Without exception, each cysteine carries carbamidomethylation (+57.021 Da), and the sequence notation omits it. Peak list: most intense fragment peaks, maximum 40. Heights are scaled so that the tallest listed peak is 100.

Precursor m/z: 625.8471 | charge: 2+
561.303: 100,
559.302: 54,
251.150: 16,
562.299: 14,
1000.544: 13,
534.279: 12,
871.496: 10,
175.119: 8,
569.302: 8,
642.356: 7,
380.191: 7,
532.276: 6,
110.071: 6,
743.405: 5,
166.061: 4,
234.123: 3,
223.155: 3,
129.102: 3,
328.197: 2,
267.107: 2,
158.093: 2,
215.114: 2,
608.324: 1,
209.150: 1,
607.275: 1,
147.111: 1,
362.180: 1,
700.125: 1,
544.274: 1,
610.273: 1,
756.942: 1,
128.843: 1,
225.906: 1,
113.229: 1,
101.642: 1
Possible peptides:
1. LHEKTPEQLR (confidence 0.99)
Modifications: none; Theoretical neutral mass: 1249.6779 Da; Precursor mass error: +1.4 ppm; Share of listed intensity explained: 28%; Bond coverage: 6 of 9; Protein match: Medium-chain acyl-CoA ligase ACSF2, mitochondrial (ACSF2, Q96CM8); Residues: 293-302; Organism: Homo sapiens; Observed mass: 1249.680 Da; Order not fixed by the main ion series: P6-L9
Ions assigned: 251.150 b2; 1000.544 y8; 871.496 y7; 175.119 y1; 569.302 y9++; 642.356 y5; 380.191 b3; 110.071 imm H; 743.405 y6; 223.155 a2; 158.093 y1-NH3; 362.180 b3-H2O

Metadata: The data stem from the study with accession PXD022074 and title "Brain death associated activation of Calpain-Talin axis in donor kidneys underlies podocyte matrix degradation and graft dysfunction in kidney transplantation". Source organism: Homo sapiens. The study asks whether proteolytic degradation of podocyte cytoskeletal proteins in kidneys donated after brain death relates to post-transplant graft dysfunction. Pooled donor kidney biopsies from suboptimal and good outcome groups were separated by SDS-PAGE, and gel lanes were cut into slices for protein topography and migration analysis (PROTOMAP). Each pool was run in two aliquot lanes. Recorded for this sample: run type: fraction series; material: kidney cortex biopsy, pooled; fraction: gel slice 12. For digestion, trypsin was used. The spectra were recorded on Q Exactive HF.